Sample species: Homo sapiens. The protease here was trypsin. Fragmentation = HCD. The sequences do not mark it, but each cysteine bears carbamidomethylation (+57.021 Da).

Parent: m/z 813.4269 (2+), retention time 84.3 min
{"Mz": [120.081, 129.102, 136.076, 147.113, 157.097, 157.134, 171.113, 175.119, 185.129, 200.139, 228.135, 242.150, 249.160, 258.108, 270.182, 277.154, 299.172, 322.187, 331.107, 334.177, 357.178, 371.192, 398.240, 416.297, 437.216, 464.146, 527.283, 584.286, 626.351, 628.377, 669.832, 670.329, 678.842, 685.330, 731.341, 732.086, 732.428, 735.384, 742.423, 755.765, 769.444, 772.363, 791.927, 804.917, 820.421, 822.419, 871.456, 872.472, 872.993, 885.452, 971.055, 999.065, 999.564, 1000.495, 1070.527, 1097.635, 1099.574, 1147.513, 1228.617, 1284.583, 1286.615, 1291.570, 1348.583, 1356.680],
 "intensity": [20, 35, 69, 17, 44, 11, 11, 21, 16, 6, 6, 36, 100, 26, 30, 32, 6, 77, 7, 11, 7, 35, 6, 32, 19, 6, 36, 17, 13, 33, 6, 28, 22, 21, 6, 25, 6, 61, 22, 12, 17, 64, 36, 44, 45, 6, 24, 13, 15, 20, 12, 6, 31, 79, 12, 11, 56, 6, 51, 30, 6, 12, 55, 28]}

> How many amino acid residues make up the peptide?
13 residues long.

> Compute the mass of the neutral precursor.
1624.839 Da, where the mass equals 2 times (m/z − 1.00728).

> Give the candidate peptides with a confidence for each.
- (carb)-IIQEVEENPDLRK | 99%

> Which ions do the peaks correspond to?
a1+ (129.10); y1+ (147.11); b1+ (157.10); int IQ (242.15); int QE (258.11); b2+ (270.18); int QEV (357.18); int IQE (371.19); b3+ (398.24); y3+ (416.30); b4+ (527.28); b5+ (626.35); y5+ (628.38); y11-H2O++ (669.83); y11-NH3++ (670.33); y11++ (678.84); y12++ (735.38); y6+ (742.42); prec-NH3++ (804.92); y7+ (871.46); y9+ (1099.57); y10+ (1228.62); y11+ (1356.68)

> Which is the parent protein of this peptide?
Major centromere autoantigen B (CENPB, P07199), residues 16 to 28.